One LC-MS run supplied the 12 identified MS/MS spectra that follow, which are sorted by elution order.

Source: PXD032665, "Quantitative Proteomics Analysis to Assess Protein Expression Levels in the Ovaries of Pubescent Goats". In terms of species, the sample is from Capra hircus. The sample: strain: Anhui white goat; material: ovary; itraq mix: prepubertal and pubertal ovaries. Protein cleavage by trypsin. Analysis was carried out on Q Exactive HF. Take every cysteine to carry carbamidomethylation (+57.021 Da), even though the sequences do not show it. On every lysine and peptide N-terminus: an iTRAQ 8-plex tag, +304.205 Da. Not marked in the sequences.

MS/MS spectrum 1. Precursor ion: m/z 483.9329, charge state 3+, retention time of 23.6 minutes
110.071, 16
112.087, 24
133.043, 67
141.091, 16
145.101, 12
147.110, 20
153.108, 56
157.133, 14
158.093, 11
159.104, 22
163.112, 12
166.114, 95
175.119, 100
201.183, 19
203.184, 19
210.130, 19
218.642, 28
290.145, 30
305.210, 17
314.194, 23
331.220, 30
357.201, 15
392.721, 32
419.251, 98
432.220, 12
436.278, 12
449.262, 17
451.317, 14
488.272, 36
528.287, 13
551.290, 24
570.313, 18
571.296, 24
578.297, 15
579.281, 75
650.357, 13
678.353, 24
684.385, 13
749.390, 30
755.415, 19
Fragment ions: immonium R-17 (112.087) | immonium C(cam) (133.043) | y1-17 (158.093) | y2^2+ (166.114) | y1 (175.119) | cleaved tag (305.210) | y2-17 (314.194) | y2 (331.220) | b1 (419.251) | a2 (551.290) | y5-18 (570.313) | y5-17 (571.296) | b2 (579.281) | a3 (650.357) | b3 (678.353) | y6-17 (684.385) | b4 (749.390) | y7-17 (755.415)
Call: NCVAIAADRR
Conf.: 99%
Not ruled out: none

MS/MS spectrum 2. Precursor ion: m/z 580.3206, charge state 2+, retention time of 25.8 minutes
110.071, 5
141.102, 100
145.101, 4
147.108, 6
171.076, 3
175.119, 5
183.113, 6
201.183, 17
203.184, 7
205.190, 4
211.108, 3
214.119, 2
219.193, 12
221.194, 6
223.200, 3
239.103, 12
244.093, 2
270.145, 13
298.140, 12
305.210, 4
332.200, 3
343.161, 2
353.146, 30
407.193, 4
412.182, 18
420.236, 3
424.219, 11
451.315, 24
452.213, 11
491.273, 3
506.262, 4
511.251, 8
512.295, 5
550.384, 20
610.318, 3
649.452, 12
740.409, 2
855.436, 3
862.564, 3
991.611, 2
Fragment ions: immonium H (110.071) | y1 (175.119) | cleaved tag (305.210) | b1 (420.236) | y4 (512.295) | y6 (740.409)
Call: DLDSLHR
Conf.: 90%
Not ruled out: none

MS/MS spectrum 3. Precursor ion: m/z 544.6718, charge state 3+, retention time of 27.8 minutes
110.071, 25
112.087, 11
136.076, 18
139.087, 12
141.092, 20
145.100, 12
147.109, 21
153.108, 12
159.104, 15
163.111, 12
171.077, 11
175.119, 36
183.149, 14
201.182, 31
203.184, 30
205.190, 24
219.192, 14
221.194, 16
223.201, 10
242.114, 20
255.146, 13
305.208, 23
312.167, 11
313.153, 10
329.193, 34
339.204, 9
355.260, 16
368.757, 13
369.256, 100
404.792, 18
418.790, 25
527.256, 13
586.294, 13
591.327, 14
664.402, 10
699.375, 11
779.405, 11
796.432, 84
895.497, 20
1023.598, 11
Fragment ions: immonium R-17 (112.087) | y1 (175.119) | y2-17 (255.146) | y3-17 (312.167) | y3 (329.193) | internal-PLQ (339.204) | b1^2+ (369.256) | b2^2+ (418.790) | y5 (586.294) | y6 (699.375) | y7-17 (779.405) | y7 (796.432) | y8 (895.497)
Call: KVPLQEGPR
Conf.: 99%
Not ruled out: none

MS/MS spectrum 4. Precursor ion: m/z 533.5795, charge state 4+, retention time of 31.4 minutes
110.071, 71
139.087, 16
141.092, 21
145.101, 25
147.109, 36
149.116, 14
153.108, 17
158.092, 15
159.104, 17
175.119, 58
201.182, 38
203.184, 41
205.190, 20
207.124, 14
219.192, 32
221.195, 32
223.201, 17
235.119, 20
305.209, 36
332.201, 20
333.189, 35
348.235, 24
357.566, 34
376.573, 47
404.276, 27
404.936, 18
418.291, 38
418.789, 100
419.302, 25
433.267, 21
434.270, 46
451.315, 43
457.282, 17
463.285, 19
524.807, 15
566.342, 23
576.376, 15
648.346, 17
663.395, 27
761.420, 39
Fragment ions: immonium H (110.071) | cleaved tag (305.209) | y3^2+ (332.201) | b4^3+ (357.566) | b5^3+ (376.573) | b1 (404.276) | b2^2+ (418.789) | y1 (451.315) | b7^3+ (457.282) | y2 (566.342) | y3 (663.395)
Call: VKPHGLEVPDK
Conf.: 99%
Not ruled out: none

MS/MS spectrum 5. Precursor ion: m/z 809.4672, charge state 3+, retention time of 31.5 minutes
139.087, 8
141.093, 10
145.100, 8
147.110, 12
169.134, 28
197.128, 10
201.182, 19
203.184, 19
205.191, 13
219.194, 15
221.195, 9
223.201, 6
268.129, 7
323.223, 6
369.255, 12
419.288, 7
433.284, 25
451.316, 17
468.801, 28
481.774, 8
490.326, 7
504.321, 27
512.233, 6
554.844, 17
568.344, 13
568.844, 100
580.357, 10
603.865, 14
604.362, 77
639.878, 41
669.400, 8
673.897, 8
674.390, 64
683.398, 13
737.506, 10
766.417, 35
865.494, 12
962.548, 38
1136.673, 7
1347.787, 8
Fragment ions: internal-VP-28 (169.134) | internal-VP (197.128) | b1^2+ (369.255) | b3^2+ (433.284) | y1 (451.316) | b4^2+ (468.801) | y6^2+ (481.774) | b5^2+ (504.321) | internal-PVGEE (512.233) | b6^2+ (568.844) | y2 (580.357) | b7^2+ (604.362) | b8^2+ (639.878) | b9-18^2+ (674.390) | b9^2+ (683.398) | b1 (737.506) | y4 (766.417) | y5 (865.494) | y6 (962.548) | b6 (1136.673) | b9-18 (1347.787)
Call: KGAAAEAASVPVGEEK
Conf.: 99%
Not ruled out: none

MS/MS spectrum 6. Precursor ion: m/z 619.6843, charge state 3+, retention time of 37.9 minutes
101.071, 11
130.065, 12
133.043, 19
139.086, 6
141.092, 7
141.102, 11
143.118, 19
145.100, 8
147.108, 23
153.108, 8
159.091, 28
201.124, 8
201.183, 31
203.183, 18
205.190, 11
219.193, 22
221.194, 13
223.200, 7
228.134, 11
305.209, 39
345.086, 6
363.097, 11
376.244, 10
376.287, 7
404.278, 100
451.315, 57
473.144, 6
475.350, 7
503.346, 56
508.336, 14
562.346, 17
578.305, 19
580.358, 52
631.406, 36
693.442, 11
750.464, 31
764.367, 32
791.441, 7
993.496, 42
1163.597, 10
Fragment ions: immonium Q (101.071) | immonium C(cam) (133.043) | internal-VQ (228.134) | cleaved tag (305.209) | internal-CSD-18 (345.086) | internal-CSD (363.097) | a1 (376.287) | b1 (404.278) | y1 (451.315) | a2 (475.350) | b2 (503.346) | y2-18 (562.346) | y2 (580.358) | b3 (631.406) | y3 (693.442) | y4 (750.464) | b4 (791.441) | b6 (993.496) | b8 (1163.597)
Call: VVQCSDLGLEK picked at isotope +1
Conf.: 90%
Not ruled out: none

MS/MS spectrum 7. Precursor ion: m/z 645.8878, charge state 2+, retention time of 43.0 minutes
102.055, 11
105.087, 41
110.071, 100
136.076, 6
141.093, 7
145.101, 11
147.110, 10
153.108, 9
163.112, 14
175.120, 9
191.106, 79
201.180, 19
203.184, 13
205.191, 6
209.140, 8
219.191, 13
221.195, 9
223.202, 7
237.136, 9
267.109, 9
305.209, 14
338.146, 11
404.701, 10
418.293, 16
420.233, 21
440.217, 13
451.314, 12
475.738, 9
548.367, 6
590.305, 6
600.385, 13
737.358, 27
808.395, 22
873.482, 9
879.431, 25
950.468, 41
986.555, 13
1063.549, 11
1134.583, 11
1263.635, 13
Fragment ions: y1 (175.120) | b1 (418.293) | a3 (548.367) | y6 (600.385) | y9 (873.482)
Call: LSADAALLGR
Conf.: 90%
Not ruled out: none

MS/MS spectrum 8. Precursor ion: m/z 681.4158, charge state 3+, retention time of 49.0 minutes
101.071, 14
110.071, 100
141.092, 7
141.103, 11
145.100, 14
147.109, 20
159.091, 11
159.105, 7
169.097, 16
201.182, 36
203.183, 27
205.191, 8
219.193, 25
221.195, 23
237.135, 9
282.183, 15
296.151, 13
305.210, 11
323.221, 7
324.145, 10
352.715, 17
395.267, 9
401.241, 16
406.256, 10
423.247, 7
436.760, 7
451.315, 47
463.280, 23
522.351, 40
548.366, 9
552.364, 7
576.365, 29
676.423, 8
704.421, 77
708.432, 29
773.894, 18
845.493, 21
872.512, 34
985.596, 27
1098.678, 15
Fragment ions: immonium Q (101.071) | immonium H (110.071) | internal-PA-28 (141.103) | immonium W (159.091) | internal-PA (169.097) | internal-VH (237.135) | internal-PAL (282.183) | internal-HW-28 (296.151) | cleaved tag (305.210) | internal-HW (324.145) | internal-PALL (395.267) | b1 (406.256) | y4^2+ (423.247) | y1 (451.315) | b2 (463.280) | y2 (522.351) | a3 (548.366) | b3 (576.365) | a4 (676.423) | b4 (704.421) | y3 (708.432) | y4 (845.493) | b6 (872.512) | b7 (985.596) | b8 (1098.678)
Call: TGLQPALLVHWAK
Conf.: 99%
Not ruled out: none

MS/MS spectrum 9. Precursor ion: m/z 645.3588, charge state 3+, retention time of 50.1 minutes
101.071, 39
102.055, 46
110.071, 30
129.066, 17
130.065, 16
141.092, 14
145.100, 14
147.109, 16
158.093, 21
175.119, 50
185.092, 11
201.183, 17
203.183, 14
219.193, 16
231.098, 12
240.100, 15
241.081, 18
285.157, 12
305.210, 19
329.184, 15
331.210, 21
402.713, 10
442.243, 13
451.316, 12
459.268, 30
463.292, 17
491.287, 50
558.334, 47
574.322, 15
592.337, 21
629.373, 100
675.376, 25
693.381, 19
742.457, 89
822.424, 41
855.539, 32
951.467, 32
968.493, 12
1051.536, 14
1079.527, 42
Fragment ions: immonium Q (101.071) | immonium E (102.055) | y1-17 (158.093) | y1 (175.119) | internal-TE (231.098) | internal-VQG (285.157) | cleaved tag (305.210) | y3 (331.210) | y4-17 (442.243) | y4 (459.268) | a1 (463.292) | b1 (491.287) | y5 (558.334) | b2-18 (574.322) | b2 (592.337) | y6 (629.373) | b3-18 (675.376) | b3 (693.381) | y7 (742.457) | b4 (822.424) | y8 (855.539) | b5 (951.467) | a6 (1051.536) | b6 (1079.527)
Call: WTTEEQLLAVQGVR
Conf.: 99%
Not ruled out: none

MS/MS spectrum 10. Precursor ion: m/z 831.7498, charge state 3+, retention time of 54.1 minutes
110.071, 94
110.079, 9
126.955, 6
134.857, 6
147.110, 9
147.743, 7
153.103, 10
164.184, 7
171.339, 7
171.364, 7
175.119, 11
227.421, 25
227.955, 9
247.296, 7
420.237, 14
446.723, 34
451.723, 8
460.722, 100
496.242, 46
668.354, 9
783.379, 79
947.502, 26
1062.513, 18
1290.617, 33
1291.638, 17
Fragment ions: immonium H (110.071) | y1 (175.119) | b1 (420.237) | b5-18^2+ (451.723) | b5^2+ (460.722) | b6^2+ (496.242) | b3 (668.354) | b4 (783.379) | y9 (947.502) | y10 (1062.513) | y12 (1290.617)
Call: DFTDHAVLPMDGATLAEVMR
Conf.: 90%
Not ruled out: none

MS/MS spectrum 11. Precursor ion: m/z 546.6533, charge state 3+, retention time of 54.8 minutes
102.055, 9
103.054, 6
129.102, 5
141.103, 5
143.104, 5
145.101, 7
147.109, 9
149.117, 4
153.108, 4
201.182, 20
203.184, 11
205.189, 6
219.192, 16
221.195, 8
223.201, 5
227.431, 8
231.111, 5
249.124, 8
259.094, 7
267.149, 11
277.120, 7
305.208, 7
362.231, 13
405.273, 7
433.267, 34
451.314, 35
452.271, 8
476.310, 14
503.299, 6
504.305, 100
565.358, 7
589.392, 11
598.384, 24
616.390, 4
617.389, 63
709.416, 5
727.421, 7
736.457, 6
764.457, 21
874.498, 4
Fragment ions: immonium E (102.055) | cleaved tag (305.208) | b1 (362.231) | a2 (405.273) | b2 (433.267) | y1 (451.314) | a3 (476.310) | b3 (504.305) | a4 (589.392) | y2 (598.384) | b4 (617.389) | y3-18 (709.416) | y3 (727.421) | a5 (736.457) | b5 (764.457) | y4 (874.498)
Call: GAAIFFEFK
Conf.: 99%
Not ruled out: none

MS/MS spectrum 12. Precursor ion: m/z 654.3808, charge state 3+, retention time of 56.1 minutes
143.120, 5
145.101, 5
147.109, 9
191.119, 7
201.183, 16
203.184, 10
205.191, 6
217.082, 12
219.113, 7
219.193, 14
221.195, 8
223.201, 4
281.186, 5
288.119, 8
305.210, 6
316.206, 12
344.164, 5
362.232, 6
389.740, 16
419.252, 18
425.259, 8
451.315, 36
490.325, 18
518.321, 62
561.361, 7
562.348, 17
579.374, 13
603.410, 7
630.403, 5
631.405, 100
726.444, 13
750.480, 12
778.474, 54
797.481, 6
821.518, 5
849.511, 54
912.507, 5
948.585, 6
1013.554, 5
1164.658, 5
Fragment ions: internal-FA-28 (191.119) | internal-TD (217.082) | internal-FA (219.113) | internal-TDA (288.119) | cleaved tag (305.210) | b1 (362.232) | b2 (419.252) | y1 (451.315) | a3 (490.325) | b3 (518.321) | y2-18 (561.361) | y2-17 (562.348) | y2 (579.374) | a4 (603.410) | b4 (631.405) | y3 (726.444) | a5 (750.480) | b5 (778.474) | y4 (797.481) | a6 (821.518) | b6 (849.511) | y5 (912.507) | b7 (948.585) | y6 (1013.554) | b9 (1164.658)
Call: GGVLFAVTDAFQK
Conf.: 99%
Not ruled out: none